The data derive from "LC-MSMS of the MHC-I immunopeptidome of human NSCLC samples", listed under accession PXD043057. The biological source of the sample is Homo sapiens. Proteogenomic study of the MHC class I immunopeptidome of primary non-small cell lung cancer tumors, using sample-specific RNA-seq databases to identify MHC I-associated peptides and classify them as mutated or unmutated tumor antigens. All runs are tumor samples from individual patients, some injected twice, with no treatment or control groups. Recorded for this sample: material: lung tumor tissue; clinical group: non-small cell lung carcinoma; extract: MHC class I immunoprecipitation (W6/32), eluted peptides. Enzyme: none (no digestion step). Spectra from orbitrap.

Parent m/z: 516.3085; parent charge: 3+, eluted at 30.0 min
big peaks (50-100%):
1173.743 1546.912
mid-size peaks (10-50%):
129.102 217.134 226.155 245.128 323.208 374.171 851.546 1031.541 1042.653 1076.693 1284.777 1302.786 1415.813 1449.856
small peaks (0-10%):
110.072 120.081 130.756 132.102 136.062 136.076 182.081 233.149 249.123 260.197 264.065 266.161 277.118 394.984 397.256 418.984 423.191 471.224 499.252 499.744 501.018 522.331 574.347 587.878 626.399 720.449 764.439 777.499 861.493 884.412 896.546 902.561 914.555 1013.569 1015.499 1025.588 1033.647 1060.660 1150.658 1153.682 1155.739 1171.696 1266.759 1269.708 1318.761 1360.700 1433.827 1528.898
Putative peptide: PFEPPKPKTKHKL
ID confidence: very strong
Formula: C74H119N19O17
Calculated monoisotopic mass: 1545.9031 Da
Precursor error: +0.3 ppm
Bonds covered: 9 of 12
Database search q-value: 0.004
Protein match: T-complex protein 1 subunit epsilon (CCT5, P48643)
Location: 254-266
Measured neutral mass: 1545.904 Da
Residues the ladder does not order: P5-K6, P7-K8, T9-K10
Peaks accounted for:
immonium H	110.072
immonium F	120.081
y1	132.102
a2	217.134
int(PK)	226.155
b2	245.128
int(FE-CO)	249.123
y2	260.197
int(KH)	266.161
int(FE)	277.118
int(PPK)	323.208
b3	374.171
y3	397.256
b4	471.224
y5	626.399
int(PKTKHK)	720.449
y7	851.546
y9	1076.693
b10	1150.658
y10-H2O	1155.739
y10	1173.743
b11-H2O	1269.708
y11-H2O	1284.777
y11	1302.786
b12	1415.813
y12	1449.856
prec	1546.912